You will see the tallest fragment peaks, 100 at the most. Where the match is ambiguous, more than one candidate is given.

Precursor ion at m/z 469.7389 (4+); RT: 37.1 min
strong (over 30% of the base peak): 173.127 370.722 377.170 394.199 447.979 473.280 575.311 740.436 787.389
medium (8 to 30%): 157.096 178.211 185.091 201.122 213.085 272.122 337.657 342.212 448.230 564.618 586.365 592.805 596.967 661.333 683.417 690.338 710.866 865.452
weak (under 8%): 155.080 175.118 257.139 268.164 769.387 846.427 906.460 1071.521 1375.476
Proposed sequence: SPDGVVHLFHPDTGERI (confidence 99%)
Mods: none
Calculated mass: 1874.9275 Da
Bond coverage: 9 of 16
Protein: Trehalose import ATP-binding protein SugC (MSMEI_5420, I7GEG9)
Residues: 345-361
Organism: Mycolicibacterium smegmatis
Precursor neutral mass: 1874.926 Da
Residues the ladder does not order: D3-V5, F9-H10, T13-I17
Ion assignments:
157.096: a2
185.091: b2
272.122: a3
394.199: y7(2+)
447.979: y16(4+)
448.230: y16(4+)+i
564.618: y15(3+)
575.311: y5
592.805: y10(2+)
596.967: y16(3+)
661.333: y11(2+)
690.338: y6
710.866: y12(2+)
769.387: y7-H2O
787.389: y7
846.427: y15(2+)
1071.521: y9

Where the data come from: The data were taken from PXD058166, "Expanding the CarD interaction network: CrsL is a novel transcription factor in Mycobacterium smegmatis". Source organism: Mycolicibacterium smegmatis. Experimental condition: material: cells; genotype: ApeB-FLAG; treatment: anhydrotetracycline induction; dose: 10 ng/mL anhydrotetracycline; time: stationary phase (24 h); medium: Middlebrook 7H9 with 0.2% glycerol and 0.05% Tween 80; extract: anti-FLAG immunoprecipitation eluate. The peptides come from proteins digested with trypsin. Measured on Orbitrap Fusion Lumos (HCD).